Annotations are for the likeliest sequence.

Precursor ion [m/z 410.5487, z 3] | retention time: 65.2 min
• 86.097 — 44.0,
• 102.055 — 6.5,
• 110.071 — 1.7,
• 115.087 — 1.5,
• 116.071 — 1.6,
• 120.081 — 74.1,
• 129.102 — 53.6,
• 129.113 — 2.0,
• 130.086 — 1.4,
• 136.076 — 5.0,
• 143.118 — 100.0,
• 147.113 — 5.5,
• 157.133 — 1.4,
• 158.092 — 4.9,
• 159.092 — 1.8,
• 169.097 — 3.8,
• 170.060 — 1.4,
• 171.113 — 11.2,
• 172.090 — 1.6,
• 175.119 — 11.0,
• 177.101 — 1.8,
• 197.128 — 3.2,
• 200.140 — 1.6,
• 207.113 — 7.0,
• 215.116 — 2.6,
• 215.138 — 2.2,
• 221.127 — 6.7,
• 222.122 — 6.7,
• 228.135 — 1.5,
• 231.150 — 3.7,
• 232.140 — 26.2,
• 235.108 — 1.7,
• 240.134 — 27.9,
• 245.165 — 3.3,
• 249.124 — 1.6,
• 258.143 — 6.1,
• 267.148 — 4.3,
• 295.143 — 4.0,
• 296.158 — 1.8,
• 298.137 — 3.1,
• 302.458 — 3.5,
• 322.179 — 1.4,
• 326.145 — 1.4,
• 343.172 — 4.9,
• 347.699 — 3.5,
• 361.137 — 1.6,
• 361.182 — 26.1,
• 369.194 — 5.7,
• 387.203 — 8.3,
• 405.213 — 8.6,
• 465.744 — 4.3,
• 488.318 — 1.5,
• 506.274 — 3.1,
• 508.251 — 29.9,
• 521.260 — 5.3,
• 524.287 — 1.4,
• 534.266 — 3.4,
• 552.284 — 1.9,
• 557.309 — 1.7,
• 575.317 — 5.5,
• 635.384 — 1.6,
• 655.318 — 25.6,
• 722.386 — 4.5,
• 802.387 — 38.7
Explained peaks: y1 +R 175.119 | y2 +G 232.140 | y3 +E 361.182 | y4 +F 508.251 | y5 +F 655.318 | y6 +F 802.387 | y7²⁺ +K 465.744 | b2 +GI 171.113 | b5 +EKF 575.317 | b6 +F 722.386 | y1-NH3 158.092 | y2-NH3 215.116 | y3-H2O 343.172 | y3-H2O²⁺ 172.090 | y8-H2O²⁺ 521.260 | b5-H2O 557.309 | a2 143.118 | internal EK-H2O 240.134 | internal EK 258.143 | internal FF-CO 267.148 | internal FF 295.143 | internal EKF-H2O 387.203 | internal EKF 405.213 | internal EKFF 552.284 | imm(L/I) 86.097 | imm(E) 102.055 | imm(F) 120.081 | imm(R) 129.113
Interpretation: GIEKFFFEGR
Est. probability: 99%
Lower-ranked matches: nothing close
PTMs: none
Chemical formula: C59H84N14O15
Matched intensity: 76%
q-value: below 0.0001
Source protein: Uncharacterized protein (A0A7M7Q3P4)
Location: 936-945
Taxon: Nasonia vitripennis

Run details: The analysed material came from Nasonia vitripennis. Digest: trypsin. The data come from Q Exactive HF.